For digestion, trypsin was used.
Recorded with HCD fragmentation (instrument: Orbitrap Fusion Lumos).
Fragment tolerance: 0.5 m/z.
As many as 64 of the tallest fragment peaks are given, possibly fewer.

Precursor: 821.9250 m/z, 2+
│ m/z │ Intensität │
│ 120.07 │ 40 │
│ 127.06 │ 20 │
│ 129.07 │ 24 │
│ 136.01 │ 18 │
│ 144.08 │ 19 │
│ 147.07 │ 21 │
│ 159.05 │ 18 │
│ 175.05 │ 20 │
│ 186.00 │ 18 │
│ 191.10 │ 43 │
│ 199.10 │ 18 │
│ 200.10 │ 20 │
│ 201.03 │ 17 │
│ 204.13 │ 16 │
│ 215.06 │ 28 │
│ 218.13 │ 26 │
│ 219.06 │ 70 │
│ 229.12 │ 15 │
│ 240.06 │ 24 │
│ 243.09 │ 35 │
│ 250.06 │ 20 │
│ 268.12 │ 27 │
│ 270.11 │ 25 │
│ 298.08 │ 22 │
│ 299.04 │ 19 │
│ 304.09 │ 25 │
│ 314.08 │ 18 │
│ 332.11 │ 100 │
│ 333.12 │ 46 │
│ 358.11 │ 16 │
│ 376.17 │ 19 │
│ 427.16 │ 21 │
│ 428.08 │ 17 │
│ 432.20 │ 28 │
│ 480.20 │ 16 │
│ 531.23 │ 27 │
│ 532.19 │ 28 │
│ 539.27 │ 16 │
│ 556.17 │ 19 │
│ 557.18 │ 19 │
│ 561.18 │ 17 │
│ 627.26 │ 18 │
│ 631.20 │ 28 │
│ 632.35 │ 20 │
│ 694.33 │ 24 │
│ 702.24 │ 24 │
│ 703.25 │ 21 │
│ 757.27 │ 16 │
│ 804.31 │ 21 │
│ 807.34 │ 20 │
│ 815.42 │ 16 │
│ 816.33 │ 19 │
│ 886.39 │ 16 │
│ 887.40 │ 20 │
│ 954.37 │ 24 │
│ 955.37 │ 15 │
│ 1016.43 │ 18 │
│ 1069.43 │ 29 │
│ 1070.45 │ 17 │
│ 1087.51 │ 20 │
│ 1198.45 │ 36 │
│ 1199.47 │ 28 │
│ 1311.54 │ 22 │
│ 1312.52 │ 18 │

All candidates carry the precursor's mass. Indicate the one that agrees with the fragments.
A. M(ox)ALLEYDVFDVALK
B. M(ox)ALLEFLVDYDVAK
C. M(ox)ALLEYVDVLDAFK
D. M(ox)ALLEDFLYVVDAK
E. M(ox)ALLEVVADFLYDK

Candidate D.

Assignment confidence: 0.99
Identified fragments: 120.07 [imm(F)], 129.07 [y1-H2O], 136.01 [imm(Y)], 147.07 [y1], 191.10 [a2], 200.10 [y2-H2O], 218.13 [y2], 219.06 [b2], 304.09 [a3], 314.08 [b3-H2O], 332.11 [b3], 427.16 [b4-H2O], 432.20 [y4], 531.23 [y5], 556.17 [b5-H2O], 694.33 [y6], 807.34 [y7], 954.37 [y8], 955.37 [y8 13C], 1069.43 [y9], 1070.45 [y9 13C], 1198.45 [y10], 1199.47 [y10 13C], 1311.54 [y11], 1312.52 [y11 13C]